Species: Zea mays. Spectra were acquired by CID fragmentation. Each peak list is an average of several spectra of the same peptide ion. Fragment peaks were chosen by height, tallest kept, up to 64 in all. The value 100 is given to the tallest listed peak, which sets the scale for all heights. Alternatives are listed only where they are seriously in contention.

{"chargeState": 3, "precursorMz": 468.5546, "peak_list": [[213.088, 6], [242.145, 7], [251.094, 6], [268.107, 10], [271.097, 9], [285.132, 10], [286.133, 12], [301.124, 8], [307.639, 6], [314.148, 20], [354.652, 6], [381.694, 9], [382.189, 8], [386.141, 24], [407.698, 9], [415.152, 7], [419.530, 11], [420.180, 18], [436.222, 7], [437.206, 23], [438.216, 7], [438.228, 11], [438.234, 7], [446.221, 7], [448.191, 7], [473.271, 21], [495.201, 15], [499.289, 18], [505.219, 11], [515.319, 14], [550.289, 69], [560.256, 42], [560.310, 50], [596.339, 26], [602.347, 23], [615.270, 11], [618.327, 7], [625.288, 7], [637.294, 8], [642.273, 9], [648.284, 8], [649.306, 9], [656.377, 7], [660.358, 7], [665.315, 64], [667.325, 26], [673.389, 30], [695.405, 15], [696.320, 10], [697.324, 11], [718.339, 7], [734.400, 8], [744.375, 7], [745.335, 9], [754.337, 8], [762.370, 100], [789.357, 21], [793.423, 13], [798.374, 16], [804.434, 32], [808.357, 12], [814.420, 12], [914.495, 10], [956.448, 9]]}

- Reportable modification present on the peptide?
  None to report.

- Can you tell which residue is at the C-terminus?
  Arginine (R)

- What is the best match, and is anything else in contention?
  FHYGHPDIFDR
Match probability: 0.99

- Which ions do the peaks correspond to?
  285.13 → b2
381.69 → y6^2+
419.53 → y10^3+
420.18 → y3-NH3
437.21 → y3
438.22 → y3 isotope
448.19 → b3
495.20 → internal HYGH
505.22 → b4
550.29 → y4
560.26 → y9^2+
615.27 → b10^2+
642.27 → b5
648.28 → y5-NH3
665.32 → y5
744.38 → y6-H2O
745.34 → y6-NH3
762.37 → y6
956.45 → y8